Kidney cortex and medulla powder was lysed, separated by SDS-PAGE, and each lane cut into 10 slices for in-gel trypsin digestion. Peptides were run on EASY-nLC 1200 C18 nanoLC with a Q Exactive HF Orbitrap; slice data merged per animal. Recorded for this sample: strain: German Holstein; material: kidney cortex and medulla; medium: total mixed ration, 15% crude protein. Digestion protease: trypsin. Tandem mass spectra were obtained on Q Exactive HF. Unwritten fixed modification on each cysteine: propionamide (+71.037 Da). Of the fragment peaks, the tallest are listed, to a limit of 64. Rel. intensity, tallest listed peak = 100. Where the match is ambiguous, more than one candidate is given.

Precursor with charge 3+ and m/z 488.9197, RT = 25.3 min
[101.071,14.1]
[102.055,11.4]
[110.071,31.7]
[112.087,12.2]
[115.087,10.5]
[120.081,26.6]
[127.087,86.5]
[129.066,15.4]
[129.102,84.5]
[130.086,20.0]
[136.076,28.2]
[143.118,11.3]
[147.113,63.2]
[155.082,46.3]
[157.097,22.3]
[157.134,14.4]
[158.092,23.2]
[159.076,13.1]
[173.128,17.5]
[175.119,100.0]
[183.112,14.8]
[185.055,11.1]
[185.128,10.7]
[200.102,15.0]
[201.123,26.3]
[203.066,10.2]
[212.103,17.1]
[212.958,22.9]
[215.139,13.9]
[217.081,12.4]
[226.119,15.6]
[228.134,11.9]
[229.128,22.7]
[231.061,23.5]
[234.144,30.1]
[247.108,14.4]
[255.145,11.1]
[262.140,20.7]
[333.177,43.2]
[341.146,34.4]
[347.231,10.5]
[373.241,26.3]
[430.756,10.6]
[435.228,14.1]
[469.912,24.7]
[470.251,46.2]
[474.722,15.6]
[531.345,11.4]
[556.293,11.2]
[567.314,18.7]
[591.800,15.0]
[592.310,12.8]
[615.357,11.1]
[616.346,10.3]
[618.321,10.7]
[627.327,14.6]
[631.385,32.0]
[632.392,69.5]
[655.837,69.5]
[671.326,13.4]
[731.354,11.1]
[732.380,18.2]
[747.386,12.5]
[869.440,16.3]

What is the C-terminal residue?
K (lysine).

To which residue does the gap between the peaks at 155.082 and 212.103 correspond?
The observed gap, 57.021, agrees with the residue mass of glycine (G), 57.021.

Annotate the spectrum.
mz,ion
147.113,y1
234.144,y2
347.231,y3
732.380,y6
869.440,y7
435.228,y7^2
556.293,y9^2
591.800,y10^2
627.327,y11^2
655.837,y12^2
469.912,y13^3
155.082,b2
212.103,b3
129.102,y1-H2O
130.086,y1-NH3
618.321,y11-H2O^2
127.087,a2
200.102,internal GAA
226.119,internal PGA
101.071,Imm-Q
102.055,Imm-E
110.071,Imm-H

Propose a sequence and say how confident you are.
GPGAALEHQQEISK
P(correct): 0.99
Other possibilities: -